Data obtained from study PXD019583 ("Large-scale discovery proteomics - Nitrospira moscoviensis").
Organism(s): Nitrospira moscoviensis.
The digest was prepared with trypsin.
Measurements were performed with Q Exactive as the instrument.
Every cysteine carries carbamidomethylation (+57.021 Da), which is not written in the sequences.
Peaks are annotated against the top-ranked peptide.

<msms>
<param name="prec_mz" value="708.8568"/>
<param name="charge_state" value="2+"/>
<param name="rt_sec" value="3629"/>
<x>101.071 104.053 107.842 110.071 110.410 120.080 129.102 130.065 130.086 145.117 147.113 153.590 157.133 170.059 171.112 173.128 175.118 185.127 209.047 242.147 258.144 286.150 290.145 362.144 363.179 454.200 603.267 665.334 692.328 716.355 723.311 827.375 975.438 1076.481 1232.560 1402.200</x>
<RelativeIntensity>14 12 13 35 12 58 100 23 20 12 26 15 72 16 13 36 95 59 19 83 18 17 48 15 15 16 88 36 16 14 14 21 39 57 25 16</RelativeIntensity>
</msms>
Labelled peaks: 175.118 (y1+), 290.145 (y2+), 603.267 (y5+), 716.355 (y6+), 975.438 (y8+), 1076.481 (y9+), 185.127 (b2+), 242.147 (b3+), 827.375 (y7-NH3+), 157.133 (a2+), 171.112 (int. LG), 258.144 (int. GVT), 101.071 (imm. Q), 104.053 (imm. M)
Candidates: {"ALGVTMQLPTDDR": 0.99}
Modifications: none
Molecular formula: C59H101N17O21S
Theoretical neutral mass: 1415.7079 Da
Backbone bonds with an ion: 8 of 12
Source protein: ATP-dependent zinc metalloprotease FtsH (ftsH, A0A0K2GB75)
Residues: 444-456
Species: Nitrospira moscoviensis
Precursor neutral mass: 1415.699 Da
Order not fixed by the main ion series: A1-L2, M6-Q7, P9-D11